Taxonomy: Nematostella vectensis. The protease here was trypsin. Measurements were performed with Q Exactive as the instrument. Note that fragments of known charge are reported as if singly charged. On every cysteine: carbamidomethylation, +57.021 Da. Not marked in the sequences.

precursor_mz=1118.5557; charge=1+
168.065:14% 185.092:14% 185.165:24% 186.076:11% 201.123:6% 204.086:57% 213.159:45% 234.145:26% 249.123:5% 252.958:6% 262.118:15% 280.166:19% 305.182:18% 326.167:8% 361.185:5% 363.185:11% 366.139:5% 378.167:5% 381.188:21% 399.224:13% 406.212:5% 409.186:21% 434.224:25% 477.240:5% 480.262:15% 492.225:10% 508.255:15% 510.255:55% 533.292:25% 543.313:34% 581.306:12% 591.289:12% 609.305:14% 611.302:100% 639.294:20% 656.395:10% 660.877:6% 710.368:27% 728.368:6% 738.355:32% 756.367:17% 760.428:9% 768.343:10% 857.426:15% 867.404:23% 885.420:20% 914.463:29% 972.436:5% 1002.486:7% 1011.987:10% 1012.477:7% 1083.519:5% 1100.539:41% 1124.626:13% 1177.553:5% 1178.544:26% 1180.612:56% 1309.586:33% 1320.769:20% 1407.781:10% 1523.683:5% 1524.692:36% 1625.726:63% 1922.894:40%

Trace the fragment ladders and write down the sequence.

Neutral precursor mass: 1117.548 Da, from m/z 1118.5557 at charge 1+.

The y ladder begins at 19.018 (water plus a proton) and is read from the C-terminus:
y2 234.145: +215.127 = a mass that would fit K + S
y3 363.185: +129.040 = E
y4 510.255: +147.070 = F
y5 611.302: +101.047 = T
y6 710.368: +99.066 = V
y7 857.426: +147.058 = F
y8 914.463: +57.037 = G
From: last y ion; to: whole peptide (MH+); difference: 204.09 = a mass that would fit F + G

From the N-terminus, the b series, with one proton (1.007) as its origin:
b 262.118: +261.111 = a mass that would fit F + N
b 409.186: +147.068 = F
b 508.255: +99.069 = V
b 609.305: +101.050 = T
b 756.367: +147.062 = F
b 885.420: +129.053 = E
b 972.436: +87.016 = S
Final b -> MH+ less water: 128.11 = K

Partial sequence: [204.09 Da]GFVTFESK.

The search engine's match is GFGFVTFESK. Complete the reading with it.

Gap 204.09 -> GF (204.090)
Whole peptide: calculated 1117.544 Da, measured 1117.548.

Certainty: 99%
Labelled peaks:
234.145  y2
262.118  b3
363.185  y3
378.167  int. TFE
409.186  b4
480.262  a5
508.255  b5
510.255  y4
581.306  a6
591.289  b6-H2O
609.305  b6
611.302  y5
710.368  y6
738.355  b7-H2O
756.367  b7
857.426  y7
867.404  b8-H2O
885.420  b8
914.463  y8
972.436  b9
1100.539  prec-H2O